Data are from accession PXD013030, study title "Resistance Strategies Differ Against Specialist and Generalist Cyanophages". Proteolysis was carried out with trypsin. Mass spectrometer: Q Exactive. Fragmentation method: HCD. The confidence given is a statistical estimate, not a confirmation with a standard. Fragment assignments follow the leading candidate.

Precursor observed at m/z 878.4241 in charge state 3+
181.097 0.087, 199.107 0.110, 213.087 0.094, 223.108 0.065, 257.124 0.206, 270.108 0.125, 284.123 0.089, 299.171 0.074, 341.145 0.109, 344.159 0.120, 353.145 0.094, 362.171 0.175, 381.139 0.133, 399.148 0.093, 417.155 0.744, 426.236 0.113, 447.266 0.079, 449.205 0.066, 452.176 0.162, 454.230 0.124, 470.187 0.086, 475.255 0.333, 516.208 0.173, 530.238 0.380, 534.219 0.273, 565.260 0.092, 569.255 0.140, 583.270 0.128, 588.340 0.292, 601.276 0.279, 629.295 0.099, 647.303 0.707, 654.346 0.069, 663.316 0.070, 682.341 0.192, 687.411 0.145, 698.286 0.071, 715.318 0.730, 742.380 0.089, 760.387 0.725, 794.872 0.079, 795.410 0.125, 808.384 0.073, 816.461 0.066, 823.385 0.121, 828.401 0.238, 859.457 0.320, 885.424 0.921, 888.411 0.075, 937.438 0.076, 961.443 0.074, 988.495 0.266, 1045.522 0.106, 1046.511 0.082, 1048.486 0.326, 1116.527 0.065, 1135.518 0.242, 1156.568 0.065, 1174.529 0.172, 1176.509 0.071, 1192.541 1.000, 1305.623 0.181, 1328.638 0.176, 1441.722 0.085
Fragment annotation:
257.124  y2 +TH
417.155  y3 +C[Carbamidomethyl]
530.238  y4 +I
601.276  y5 +A
715.318  y6 +N
828.401  y7 +I
885.424  y8 +G
1048.486  y9 +Y
1135.518  y10 +S
1192.541  y11 +G
1305.623  y12 +I
794.872  y15²⁺ +PDA
823.385  y16²⁺ +G
937.438  y18²⁺ +VE
270.108  b3 +GDP
534.219  b5 +TY
647.303  b6 +L
760.387  b7 +I
859.457  b8 +V
988.495  b9 +E
1045.522  b10 +G
1328.638  b13 +PDA
1441.722  b14 +I
399.148  y3-H2O
583.270  y5-H2O
698.286  y6-NH3
1174.529  y11-H2O
353.145  b4-H2O
516.208  b5-H2O
629.295  b6-H2O
742.380  b7-H2O
181.097  PT-H2O internal
199.107  PT internal
213.087  DP internal
284.123  EGP internal
299.171  INA internal
341.145  GPDA internal
344.159  PTY-H2O internal
362.171  PTY internal
454.230  PDAIG internal
475.255  PTYL internal
588.340  PTYLI internal
687.411  PTYLIV internal
Proposed sequence: GDPTYLIVEGPDAIGSYGINAIC[Carbamidomethyl]TH
Est. probability: 99%
Alternatives: none in contention
Formula: C116H177N29O39S | Theoretical neutral mass: 2632.2479 Da | Bond coverage: 18 of 24 | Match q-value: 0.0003 | Cleavage: one end was not made by the enzyme